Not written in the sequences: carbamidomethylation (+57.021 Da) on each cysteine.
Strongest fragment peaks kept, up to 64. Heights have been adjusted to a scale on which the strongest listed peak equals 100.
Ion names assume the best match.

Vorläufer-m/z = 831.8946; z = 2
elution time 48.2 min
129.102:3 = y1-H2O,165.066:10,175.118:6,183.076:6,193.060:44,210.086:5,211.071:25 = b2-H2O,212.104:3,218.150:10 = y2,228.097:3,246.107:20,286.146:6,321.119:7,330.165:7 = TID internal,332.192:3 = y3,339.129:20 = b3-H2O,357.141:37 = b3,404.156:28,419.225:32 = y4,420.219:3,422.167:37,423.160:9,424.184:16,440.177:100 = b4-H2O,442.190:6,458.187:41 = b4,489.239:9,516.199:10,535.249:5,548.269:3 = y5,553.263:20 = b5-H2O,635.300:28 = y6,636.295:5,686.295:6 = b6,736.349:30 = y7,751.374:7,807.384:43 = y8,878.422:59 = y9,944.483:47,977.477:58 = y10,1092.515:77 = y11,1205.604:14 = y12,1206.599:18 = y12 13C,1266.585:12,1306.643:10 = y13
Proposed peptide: (ac)-EGQTIDVAATSESNAK
Est. probability: 0.85
Close rivals: something unlisted (0.15)
Elemental formula: C67H111N19O30
Calculated monoisotopic mass: 1661.7744 Da
Mass error: +0.1 ppm
Matched intensity: 68%
Cleavages seen: 12 of 15

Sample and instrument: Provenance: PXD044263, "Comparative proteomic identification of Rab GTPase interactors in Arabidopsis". The sample was prepared from Arabidopsis thaliana. Sample details: strain: Col-0; material: roots; treatment: naphthyl acetic acid; dose: 5 µM; time: 3 days after treatment (17 days growth); medium: 0.3x Murashige and Skoog, 1% sucrose, liquid; extract: anti-GFP co-immunoprecipitation of crosslinked microsomes. Digestion enzyme: trypsin. The experiment used Q Exactive as its mass spectrometer.